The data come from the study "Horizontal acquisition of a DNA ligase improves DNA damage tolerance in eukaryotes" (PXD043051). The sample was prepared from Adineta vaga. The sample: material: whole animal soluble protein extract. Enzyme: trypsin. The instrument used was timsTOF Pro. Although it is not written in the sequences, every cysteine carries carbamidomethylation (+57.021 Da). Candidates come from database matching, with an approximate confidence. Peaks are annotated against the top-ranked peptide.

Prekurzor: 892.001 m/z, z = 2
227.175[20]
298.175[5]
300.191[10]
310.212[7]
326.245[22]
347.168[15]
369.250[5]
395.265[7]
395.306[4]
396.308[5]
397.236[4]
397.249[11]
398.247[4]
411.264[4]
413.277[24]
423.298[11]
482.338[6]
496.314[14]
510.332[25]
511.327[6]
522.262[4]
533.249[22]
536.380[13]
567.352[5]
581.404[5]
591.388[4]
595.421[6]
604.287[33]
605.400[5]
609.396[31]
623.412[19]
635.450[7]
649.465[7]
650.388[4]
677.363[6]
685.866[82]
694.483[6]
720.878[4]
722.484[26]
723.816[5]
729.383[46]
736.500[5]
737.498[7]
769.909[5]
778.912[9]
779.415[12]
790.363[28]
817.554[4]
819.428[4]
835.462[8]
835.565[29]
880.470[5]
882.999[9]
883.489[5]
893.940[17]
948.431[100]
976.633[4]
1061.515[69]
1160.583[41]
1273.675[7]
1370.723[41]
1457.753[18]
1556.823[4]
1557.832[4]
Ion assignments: none made
Top candidate: none found
Measured neutral mass: 1781.987 Da